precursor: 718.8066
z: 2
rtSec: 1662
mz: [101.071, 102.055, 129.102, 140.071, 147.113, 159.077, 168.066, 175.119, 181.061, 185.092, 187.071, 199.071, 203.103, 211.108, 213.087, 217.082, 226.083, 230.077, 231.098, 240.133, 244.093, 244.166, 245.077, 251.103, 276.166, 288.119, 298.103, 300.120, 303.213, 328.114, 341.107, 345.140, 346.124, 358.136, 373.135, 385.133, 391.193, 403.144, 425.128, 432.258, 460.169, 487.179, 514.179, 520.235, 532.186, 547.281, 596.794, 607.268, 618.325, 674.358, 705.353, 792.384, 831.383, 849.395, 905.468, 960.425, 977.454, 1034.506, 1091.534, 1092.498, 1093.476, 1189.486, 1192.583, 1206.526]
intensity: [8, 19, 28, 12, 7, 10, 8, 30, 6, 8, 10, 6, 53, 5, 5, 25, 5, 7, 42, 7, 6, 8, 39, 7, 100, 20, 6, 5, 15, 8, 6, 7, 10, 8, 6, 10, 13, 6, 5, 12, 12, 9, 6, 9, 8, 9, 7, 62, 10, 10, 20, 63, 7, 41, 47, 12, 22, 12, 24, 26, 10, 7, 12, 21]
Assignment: TENDQEISEDTR
Confidence: 90%
Elemental formula: C55H89N17O28
Precursor mass error: -5.3 ppm
Matched intensity: 51%
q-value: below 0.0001
From protein: Zinc finger protein 3 (ZNF3, P17036)
Location: 96-107
Taxon: Homo sapiens
Precursor neutral mass: 1435.599 Da
Order taken from the database: T1-E2, E6-I7
Matched peaks: 101.071 (immonium Q) | 102.055 (immonium E) | 175.119 (y1) | 199.071 (int(SE-H2O)) | 203.103 (a2) | 213.087 (b2-H2O) | 217.082 (int(SE)) | 226.083 (int(EN-H2O)) | 230.077 (int(ND)) | 231.098 (b2) | 244.093 (int(EN)) | 276.166 (y2) | 328.114 (b3-NH3) | 345.140 (b3) | 358.136 (int(NDQ)) | 373.135 (int(DQE)) | 391.193 (y3) | 460.169 (b4) | 487.179 (int(ENDQ)) | 520.235 (y4) | 607.268 (y5) | 831.383 (y7-H2O) | 849.395 (y7) | 960.425 (y8-NH3) | 977.454 (y8) | 1206.526 (y10)
Probable second peptide in the scan: DETGELSSADEKR [z=2] - 245.077 (b2) | 303.213 (y2) | 346.124 (b3) | 403.144 (b4) | 432.258 (y3) | 532.186 (b5) | 547.281 (y4) | 618.325 (y5) | 705.353 (y6) | 792.384 (y7) | 905.468 (y8) | 1034.506 (y9) | 1091.534 (y10) | 1192.583 (y11)

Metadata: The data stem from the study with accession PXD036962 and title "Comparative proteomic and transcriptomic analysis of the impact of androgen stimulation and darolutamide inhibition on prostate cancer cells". The sample was sourced from Homo sapiens. Androgen-sensitive VCaP prostate cancer cells were stimulated with the synthetic androgen R1881 and treated with the AR antagonist darolutamide, and profiled by label-free proteomics at two time points. The study compares protein responses with transcript responses to androgen stimulation and AR inhibition. Sample details: strain: VCaP; material: prostate cancer cell line. Enzyme used for proteolysis: trypsin. MS2 spectra: HCD, acquired on Q Exactive Plus.